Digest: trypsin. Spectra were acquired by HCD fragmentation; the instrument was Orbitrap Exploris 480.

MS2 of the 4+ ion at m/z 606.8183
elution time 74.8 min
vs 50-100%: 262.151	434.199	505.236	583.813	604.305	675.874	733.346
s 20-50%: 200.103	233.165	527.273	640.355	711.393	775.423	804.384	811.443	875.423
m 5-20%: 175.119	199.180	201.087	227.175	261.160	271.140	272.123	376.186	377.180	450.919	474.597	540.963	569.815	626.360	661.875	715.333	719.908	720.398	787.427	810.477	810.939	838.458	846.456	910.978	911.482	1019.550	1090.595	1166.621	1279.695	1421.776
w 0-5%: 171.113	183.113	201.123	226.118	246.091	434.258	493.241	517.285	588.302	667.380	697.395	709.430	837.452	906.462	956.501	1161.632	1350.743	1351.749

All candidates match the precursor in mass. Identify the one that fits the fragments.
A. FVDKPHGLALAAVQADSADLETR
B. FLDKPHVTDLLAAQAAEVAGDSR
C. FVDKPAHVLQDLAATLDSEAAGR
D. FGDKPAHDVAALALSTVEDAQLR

B; FLDKPHVTDLLAAQAAEVAGDSR. b and y ions with a match: 1 for A, 28 for B, 1 for C and 1 for D.

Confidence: firm, 99%
Ions assigned: 175.119 y1; 262.151 y2; 377.180 y3; 434.199 y4; 505.236 y5; 604.305 y6; 733.346 y7; 804.384 y8; 875.423 y9; 261.160 b2; 376.186 b3; 527.273 b9²⁺; 1166.621 b10; 583.813 b10²⁺; 1279.695 b11; 640.355 b11²⁺; 1350.743 b12; 675.874 b12²⁺; 450.919 b12³⁺; 1421.776 b13; 711.393 b13²⁺; 474.597 b13³⁺; 775.423 b14²⁺; 517.285 b14³⁺; 810.939 b15²⁺; 540.963 b15³⁺; 846.456 b16²⁺; 910.978 b17²⁺; 715.333 y7-H2O; 493.241 y10-H2O²⁺; 233.165 a2; 171.113 internal VA; 183.113 internal VT-H2O; 199.180 internal LL-CO; 200.103 internal AQ; 201.087 internal AE; 201.123 internal VT; 227.175 internal LL; 271.140 internal AAQ; 272.123 internal AAE; 811.443 b15²⁺ iso1; 911.482 b17²⁺ iso1